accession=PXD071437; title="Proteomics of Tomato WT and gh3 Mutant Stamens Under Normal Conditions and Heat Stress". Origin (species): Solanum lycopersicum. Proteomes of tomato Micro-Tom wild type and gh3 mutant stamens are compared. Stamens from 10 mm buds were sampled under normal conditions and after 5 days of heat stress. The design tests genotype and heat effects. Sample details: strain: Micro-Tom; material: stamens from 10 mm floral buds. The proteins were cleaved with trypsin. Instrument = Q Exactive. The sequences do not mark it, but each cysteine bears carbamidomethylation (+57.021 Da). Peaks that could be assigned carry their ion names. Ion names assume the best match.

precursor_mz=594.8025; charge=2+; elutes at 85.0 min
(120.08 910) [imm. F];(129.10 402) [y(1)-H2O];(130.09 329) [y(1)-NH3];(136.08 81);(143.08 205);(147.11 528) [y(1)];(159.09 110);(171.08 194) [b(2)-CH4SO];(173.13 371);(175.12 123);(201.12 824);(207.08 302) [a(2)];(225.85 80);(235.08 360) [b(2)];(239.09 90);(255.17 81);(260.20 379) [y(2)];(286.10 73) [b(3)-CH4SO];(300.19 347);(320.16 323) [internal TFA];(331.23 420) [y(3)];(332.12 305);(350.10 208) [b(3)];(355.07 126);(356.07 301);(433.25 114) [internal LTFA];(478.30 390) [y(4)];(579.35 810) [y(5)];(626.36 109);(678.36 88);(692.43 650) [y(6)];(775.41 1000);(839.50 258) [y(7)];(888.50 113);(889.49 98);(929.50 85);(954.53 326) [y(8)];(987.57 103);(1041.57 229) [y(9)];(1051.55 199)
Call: M[+15.9949]SDFLTFALK, near certain, 99%
Modified residues: oxidation on M1; Molecular formula: C55H85N11O16S; Calculated mass: 1187.5896 Da; Precursor mass error: +0.7 ppm; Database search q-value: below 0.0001; Neutral mass: 1187.590 Da